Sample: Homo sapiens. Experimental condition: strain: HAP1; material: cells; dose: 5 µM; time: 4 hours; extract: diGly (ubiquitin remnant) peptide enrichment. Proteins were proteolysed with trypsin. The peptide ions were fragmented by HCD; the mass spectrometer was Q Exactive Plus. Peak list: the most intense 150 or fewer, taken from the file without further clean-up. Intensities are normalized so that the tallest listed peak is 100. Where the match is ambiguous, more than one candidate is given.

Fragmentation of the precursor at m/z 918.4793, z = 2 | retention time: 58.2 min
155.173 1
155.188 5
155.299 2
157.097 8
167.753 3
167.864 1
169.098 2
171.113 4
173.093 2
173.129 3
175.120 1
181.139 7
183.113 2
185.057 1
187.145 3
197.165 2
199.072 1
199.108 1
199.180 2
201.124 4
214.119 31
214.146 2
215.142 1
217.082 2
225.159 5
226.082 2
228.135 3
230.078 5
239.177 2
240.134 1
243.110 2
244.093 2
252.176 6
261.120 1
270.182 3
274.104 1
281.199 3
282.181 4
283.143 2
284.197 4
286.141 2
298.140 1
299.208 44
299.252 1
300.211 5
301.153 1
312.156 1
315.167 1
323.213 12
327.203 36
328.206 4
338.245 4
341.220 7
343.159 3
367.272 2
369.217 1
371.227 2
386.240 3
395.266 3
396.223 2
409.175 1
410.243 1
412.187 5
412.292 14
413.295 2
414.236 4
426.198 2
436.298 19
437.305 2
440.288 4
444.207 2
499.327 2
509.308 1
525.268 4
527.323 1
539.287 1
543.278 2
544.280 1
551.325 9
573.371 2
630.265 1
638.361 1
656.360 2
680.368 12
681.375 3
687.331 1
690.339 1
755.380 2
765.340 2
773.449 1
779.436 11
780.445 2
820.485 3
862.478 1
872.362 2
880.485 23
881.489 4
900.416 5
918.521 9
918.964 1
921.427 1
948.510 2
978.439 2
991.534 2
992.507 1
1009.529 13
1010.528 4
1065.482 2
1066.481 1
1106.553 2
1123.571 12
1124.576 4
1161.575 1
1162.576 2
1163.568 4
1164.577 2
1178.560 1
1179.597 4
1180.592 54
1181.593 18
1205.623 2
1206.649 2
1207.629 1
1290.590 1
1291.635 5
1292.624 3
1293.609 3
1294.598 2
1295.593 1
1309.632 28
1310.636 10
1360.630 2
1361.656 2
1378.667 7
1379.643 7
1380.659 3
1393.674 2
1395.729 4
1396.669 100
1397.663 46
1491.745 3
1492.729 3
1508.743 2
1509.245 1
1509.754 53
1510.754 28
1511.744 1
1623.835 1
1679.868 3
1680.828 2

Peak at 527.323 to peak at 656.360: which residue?
Taking the difference yields 129.037, in agreement with glutamate (E), residue mass 129.043.

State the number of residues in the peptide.
18 residues.

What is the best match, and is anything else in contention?
GVGIISEGNETVEDIAAR[Label:13C(6)], probability 0.99

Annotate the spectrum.
y(1) 181.139
y(2) 252.176
y(3) 323.213
y(4) 436.298
y(5) 551.325
y(6) 680.368
y(7) 779.436
y(8) 880.485
y(9) 1009.529
y(10) 1123.571
y(11) 1180.592
y(12) 1309.632
y(13) 1396.669
y(14) 1509.754
y(14)^2+ 755.380
y(16) 1679.868
b(2) 157.097
b(3) 214.119
b(4) 327.203
b(5) 440.288
b(6) 527.323
b(7) 656.360
y(8)-H2O 862.478
y(9)-NH3 992.507
y(10)-NH3 1106.553
y(11)-H2O 1162.576
y(11)-NH3 1163.568
y(12)-H2O 1291.635
y(13)-H2O 1378.667
y(13)-NH3 1379.643
y(14)-H2O 1491.745
y(14)-NH3 1492.729
b(6)-H2O 509.308
a(4) 299.208
a(5) 412.292
a(6) 499.327
internal-GI 171.113
internal-IS-CO 173.129
internal-IS-H2O 183.113
internal-SE-H2O 199.072
internal-IS 201.124
internal-SE 217.082
internal-NE-H2O 226.082
internal-NE 244.093
internal-VGI 270.182
internal-SEG 274.104
internal-GII 284.197
internal-GIIS 371.227
internal-NETV 444.207
a(4) M+1 300.211
b(4) M+1 328.206
a(5) M+1 413.295
y(4) M+1 437.305
y(6) M+1 681.375
y(7) M+1 780.445
y(8) M+1 881.489
y(9) M+1 1010.528
y(10) M+1 1124.576
y(11)-NH3 M+1 1164.577
y(11) M+1 1181.593
y(12) M+1 1310.636
y(13) M+1 1397.663
y(14) M+1 1510.754
y(14) M+2 1511.744